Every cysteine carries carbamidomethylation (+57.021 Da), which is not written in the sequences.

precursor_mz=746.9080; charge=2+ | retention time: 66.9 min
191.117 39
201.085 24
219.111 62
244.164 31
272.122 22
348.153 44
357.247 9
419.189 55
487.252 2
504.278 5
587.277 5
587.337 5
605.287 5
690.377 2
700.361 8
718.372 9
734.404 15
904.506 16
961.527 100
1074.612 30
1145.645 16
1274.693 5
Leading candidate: FAEAIGGIFTELPK (firm, 99%)
Modified residues: none
Chemical formula: C71H109N15O20
Monoisotopic mass: 1491.7973 Da
Precursor error: +2.8 ppm
Explained intensity: 93%
Backbone bonds with an ion: 9 of 13
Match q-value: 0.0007
Measured neutral mass: 1491.801 Da
Order taken from the database: F1-A2, G7-I8, T10-E11, P13-K14
Peak labels:
191.117 39 a2
201.085 24 int AE
219.111 62 b2
244.164 31 y2
272.122 22 int AEA
348.153 44 b3
357.247 9 y3
419.189 55 b4
487.252 2 unknown
504.278 5 unknown
587.277 5 unknown
587.337 5 y5
605.287 5 unknown
690.377 2 unknown
700.361 8 unknown
718.372 9 unknown
734.404 15 y6
904.506 16 y8
961.527 100 y9
1074.612 30 y10
1145.645 16 y11
1274.693 5 y12

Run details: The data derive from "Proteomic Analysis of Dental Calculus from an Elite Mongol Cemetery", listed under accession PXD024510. Sample conditions: organism: Homo sapiens; material: dental calculus (archaeological); extract: SP3 protein extraction, trypsin digest. The protease here was trypsin. Acquired on Q Exactive.